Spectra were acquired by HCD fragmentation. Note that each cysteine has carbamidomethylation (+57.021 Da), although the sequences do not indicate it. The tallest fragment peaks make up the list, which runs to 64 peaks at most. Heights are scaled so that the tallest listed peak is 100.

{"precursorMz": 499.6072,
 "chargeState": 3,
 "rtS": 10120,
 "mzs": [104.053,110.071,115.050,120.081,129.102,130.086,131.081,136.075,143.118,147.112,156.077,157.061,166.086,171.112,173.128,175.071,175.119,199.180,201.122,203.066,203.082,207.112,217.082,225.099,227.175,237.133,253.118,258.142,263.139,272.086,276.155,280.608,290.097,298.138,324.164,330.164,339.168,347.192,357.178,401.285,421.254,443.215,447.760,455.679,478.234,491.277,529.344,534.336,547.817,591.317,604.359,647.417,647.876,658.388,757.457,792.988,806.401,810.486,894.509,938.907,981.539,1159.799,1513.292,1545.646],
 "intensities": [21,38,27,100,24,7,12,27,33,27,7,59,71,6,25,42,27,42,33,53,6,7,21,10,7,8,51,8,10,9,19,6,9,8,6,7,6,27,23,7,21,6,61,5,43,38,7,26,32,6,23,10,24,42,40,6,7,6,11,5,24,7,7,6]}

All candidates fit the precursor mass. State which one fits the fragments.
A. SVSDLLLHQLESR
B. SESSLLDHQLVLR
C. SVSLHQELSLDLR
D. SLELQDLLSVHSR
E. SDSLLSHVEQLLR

SDSLLSHVEQLLR, listed as E.

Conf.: 99%
Peak labels:
ion	m/z
imm H	110.07
a2	175.07
y1	175.12
b2	203.07
b3-18	272.09
b3	290.10
int SHV	324.16
int VEQ-18	339.17
int VEQ	357.18
y3	401.29
y7(2+)	447.76
y8(2+)	491.28
y4	529.34
y9(2+)	547.82
y10(2+)	604.36
y11(2+)	647.88
y5	658.39
y6	757.46
y7	894.51
y8	981.54